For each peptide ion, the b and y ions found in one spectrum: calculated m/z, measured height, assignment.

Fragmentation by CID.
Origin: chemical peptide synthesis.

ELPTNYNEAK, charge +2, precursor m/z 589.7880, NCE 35
[218.150, 1] = y2
[243.134, 2] = b2
[461.235, 4] = y4
[468.725, 100] = y8 2+
[624.299, 6] = y5
[738.342, 3] = y6
[839.389, 1] = y7
[936.442, 15] = y8

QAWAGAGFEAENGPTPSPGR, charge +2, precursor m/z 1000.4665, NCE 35
[329.193, 20] = y3
[386.182, 9] = b3
[416.225, 4] = y4
[457.219, 17] = b4
[506.246, 6] = y10 2+
[513.278, 50] = y5
[514.241, 15] = b5
[585.278, 17] = b6
[606.286, 4] = y12 2+
[614.326, 7] = y6
[642.299, 7] = b7
[679.820, 4] = y13 2+
[708.331, 2] = y14 2+
[711.378, 20] = y7
[743.850, 7] = y15 2+
[768.400, 65] = y8
[772.360, 28] = y16 2+
[789.368, 15] = b8
[807.879, 7] = y17 2+
[882.443, 26] = y9
[900.919, 100] = y18 2+
[918.410, 26] = b9
[936.437, 61] = y19 2+
[989.448, 4] = b10
[1011.485, 24] = y10
[1082.522, 43] = y11
[1118.490, 15] = b11
[1211.565, 44] = y12
[1232.533, 56] = b12
[1289.555, 7] = b13
[1358.634, 24] = y13
[1415.655, 57] = y14
[1486.692, 15] = y15
[1487.655, 31] = b15
[1543.714, 35] = y16
[1614.751, 13] = y17
[1671.740, 17] = b17
[1825.814, 6] = b19

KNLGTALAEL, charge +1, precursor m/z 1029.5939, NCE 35
[356.229, 1] = b3
[413.251, 2] = b4
[514.298, 5] = b5
[585.336, 16] = b6
[674.372, 2] = y7
[698.420, 38] = b7
[769.457, 58] = b8
[787.456, 11] = y8
[898.499, 100] = b9
[901.499, 10] = y9

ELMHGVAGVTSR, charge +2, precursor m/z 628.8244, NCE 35
[243.134, 5] = b2
[262.151, 3] = y2
[295.666, 1] = y6 2+
[345.201, 2] = y7 2+
[363.199, 11] = y3
[369.684, 4] = b7 2+
[398.195, 2] = b8 2+
[442.241, 80] = y9 2+
[447.729, 3] = b9 2+
[462.267, 3] = y4
[498.253, 2] = b10 2+
[507.761, 43] = y10 2+
[511.233, 22] = b4
[519.289, 23] = y5
[564.303, 16] = y11 2+
[568.255, 7] = b5
[590.326, 44] = y6
[667.323, 19] = b6
[689.394, 16] = y7
[738.360, 11] = b7
[746.416, 100] = y8
[795.382, 2] = b8
[883.474, 22] = y9
[894.450, 9] = b9
[995.498, 3] = b10
[1014.515, 6] = y10
[1082.530, 2] = b11
[1127.599, 2] = y11

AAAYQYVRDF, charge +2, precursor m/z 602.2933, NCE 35
[214.119, 13] = b3
[281.113, 25] = y2
[350.177, 4] = y5 2+
[377.182, 21] = b4
[414.206, 4] = y6 2+
[437.214, 100] = y3
[462.240, 11] = b8 2+
[495.738, 29] = y7 2+
[505.241, 40] = b5
[519.754, 56] = b9 2+
[531.256, 46] = y8 2+
[536.283, 61] = y4
[566.775, 9] = y9 2+
[668.304, 29] = b6
[699.346, 91] = y5
[767.372, 62] = b7
[827.405, 78] = y6
[923.473, 61] = b8
[990.468, 44] = y7
[1038.500, 19] = b9
[1061.505, 20] = y8

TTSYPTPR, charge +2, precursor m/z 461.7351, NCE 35
[175.119, 6] = y1
[203.103, 16] = b2
[235.640, 2] = y4 2+
[272.172, 6] = y2
[290.135, 2] = b3
[360.687, 2] = y6 2+
[373.219, 2] = y3
[411.211, 1] = y7 2+
[453.198, 100] = b4
[470.272, 51] = y4
[633.336, 11] = y5
[720.367, 56] = y6

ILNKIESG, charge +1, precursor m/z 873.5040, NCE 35
[341.218, 9] = b3
[469.313, 40] = b4
[533.293, 9] = y5
[582.397, 100] = b5
[647.336, 19] = y6
[711.440, 97] = b6
[760.420, 4] = y7
[798.472, 79] = b7

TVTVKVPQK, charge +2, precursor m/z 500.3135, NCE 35
[147.113, 2] = y1
[201.123, 20] = b2
[300.197, 5] = y5 2+
[302.171, 10] = b3
[363.231, 4] = b7 2+
[372.224, 25] = y3
[400.255, 100] = y7 2+
[401.239, 44] = b4
[427.261, 3] = b8 2+
[449.790, 10] = y8 2+
[471.293, 34] = y4
[529.334, 4] = b5
[599.388, 32] = y5
[628.403, 14] = b6
[698.456, 22] = y6
[725.456, 1] = b7
[799.504, 74] = y7
[853.514, 8] = b8

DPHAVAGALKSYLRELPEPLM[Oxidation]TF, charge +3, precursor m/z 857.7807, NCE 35
[267.134, 7] = y2
[350.146, 4] = b3
[414.169, 11] = y3
[520.251, 7] = b5
[591.289, 7] = b6
[624.306, 100] = y5
[662.356, 4] = b13 2+
[740.407, 11] = b14 2+
[753.349, 7] = y6
[762.892, 11] = y12 2+
[804.928, 50] = b15 2+
[832.431, 21] = b9
[850.401, 14] = y7
[861.470, 7] = b16 2+
[909.997, 7] = b17 2+
[960.526, 4] = b10
[963.486, 7] = y8
[974.518, 93] = b18 2+
[991.027, 11] = y17 2+
[1023.044, 7] = b19 2+
[1026.545, 21] = y18 2+
[1047.558, 29] = b11
[1076.080, 18] = y19 2+
[1079.586, 57] = b20 2+
[1092.528, 7] = y9
[1111.598, 32] = y20 2+
[1153.104, 93] = b21 2+
[1180.128, 7] = y21 2+
[1203.628, 18] = b22 2+

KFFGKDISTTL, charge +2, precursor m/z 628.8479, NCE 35
[233.150, 26] = y2
[276.171, 15] = b2
[334.197, 6] = y3
[389.221, 1] = y7 2+
[421.229, 7] = y4
[423.239, 18] = b3
[462.253, 6] = b8 2+
[480.261, 15] = b4
[491.266, 3] = y9 2+
[512.777, 19] = b9 2+
[534.313, 13] = y5
[563.301, 68] = b10 2+
[564.800, 5] = y10 2+
[608.355, 23] = b5
[649.340, 1] = y6
[723.382, 22] = b6
[777.435, 4] = y7
[834.457, 44] = y8
[836.466, 51] = b7
[923.499, 26] = b8
[981.525, 71] = y9
[1024.546, 42] = b9
[1125.594, 3] = b10
[1128.594, 100] = y10